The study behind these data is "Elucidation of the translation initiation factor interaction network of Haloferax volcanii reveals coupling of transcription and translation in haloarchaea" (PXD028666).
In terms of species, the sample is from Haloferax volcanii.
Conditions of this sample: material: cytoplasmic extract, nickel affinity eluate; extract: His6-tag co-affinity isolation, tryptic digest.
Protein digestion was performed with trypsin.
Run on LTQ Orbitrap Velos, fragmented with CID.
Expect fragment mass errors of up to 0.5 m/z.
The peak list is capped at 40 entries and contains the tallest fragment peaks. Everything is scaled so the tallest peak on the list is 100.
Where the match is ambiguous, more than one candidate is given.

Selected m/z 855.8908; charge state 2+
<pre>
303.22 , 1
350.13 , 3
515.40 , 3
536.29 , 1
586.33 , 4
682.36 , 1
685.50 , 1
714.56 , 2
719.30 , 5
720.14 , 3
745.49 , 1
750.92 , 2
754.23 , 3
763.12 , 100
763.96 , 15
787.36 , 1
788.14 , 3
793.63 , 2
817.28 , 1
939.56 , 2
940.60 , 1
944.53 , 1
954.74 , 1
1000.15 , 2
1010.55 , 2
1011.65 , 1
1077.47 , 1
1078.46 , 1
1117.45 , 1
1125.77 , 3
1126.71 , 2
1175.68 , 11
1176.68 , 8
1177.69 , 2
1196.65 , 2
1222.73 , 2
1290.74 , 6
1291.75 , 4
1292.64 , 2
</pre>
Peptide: ADPHDPTEYVAPDGAR
ID confidence: 99%
Mods: none | Calculated monoisotopic mass: 1709.7645 Da | Intensity explained: 70% | Cleavages seen: 7 of 15 | Protein: Aldo/keto reductase (JK351_10530, A0A8T5CQN5) | Precursor neutral mass: 1709.767 Da
Interpreted peaks: 515.40 -> y5; 586.33 -> y6; 685.50 -> y7; 714.56 -> y13++; 763.12 -> y14++; 1125.77 -> b10; 1126.71 -> b10 isotope; 1175.68 -> y11; 1176.68 -> y11 isotope; 1196.65 -> b11; 1290.74 -> y12; 1291.75 -> y12 isotope